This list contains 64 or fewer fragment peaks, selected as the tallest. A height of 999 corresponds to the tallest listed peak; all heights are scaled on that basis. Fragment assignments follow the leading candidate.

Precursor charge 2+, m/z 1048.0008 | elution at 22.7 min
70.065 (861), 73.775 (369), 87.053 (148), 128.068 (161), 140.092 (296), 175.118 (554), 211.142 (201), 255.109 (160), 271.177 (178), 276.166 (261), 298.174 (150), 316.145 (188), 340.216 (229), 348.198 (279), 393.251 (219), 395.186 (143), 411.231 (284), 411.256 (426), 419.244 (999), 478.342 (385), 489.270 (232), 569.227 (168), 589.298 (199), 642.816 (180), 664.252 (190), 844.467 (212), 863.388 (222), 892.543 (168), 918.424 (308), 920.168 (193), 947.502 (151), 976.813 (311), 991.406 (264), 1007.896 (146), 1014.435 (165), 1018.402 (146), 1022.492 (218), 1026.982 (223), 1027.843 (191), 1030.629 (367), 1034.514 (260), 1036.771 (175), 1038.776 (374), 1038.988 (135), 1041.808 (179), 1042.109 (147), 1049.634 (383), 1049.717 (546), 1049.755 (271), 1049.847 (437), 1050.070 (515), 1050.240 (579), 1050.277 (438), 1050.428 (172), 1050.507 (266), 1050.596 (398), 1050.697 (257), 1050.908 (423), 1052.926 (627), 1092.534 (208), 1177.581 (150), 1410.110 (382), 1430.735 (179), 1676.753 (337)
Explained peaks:
mz,ion
175.118,y1 +R
419.244,y3 +ML
1177.581,y9
589.298,y9++
348.198,b3 +ALY
918.424,b8
1676.753,b14
271.177,y2-NH3
1038.988,prec-H2O++
70.065,P immonium
Possible identities:
1. ALYPTQEDRDC(cam)VIDMLR	0.90
Chemical formula: C88H143N25O30S2
Monoisotopic mass: 2093.9874 Da
Mass error: -0.2 ppm
Explained intensity: 22%
Protein: 5'-nucleotidase, cytosolic IB (NT5C1B, F7AJ59)
Location: 250-266
Protein's organism: Equus caballus
Observed mass: 2093.987 Da
Residues the ladder does not order: A1-Y3, P4-D8, R9-D14, M15-L16

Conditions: Organism(s): Equus caballus. Split-sample study of stallion ejaculates: each ejaculate from 10 stallions was analysed as fresh spermatozoa and, from a second aliquot, as frozen-thawed spermatozoa. Label-free proteomics was used to find proteins that discriminate fresh from cryopreserved sperm and relate to motility. Recorded for this sample: material: spermatozoa; method: reversed-phase UHPLC, positive ESI, Q-TOF, auto MS/MS, label-free. The enzyme used for digestion was trypsin. Dissociation method: CID.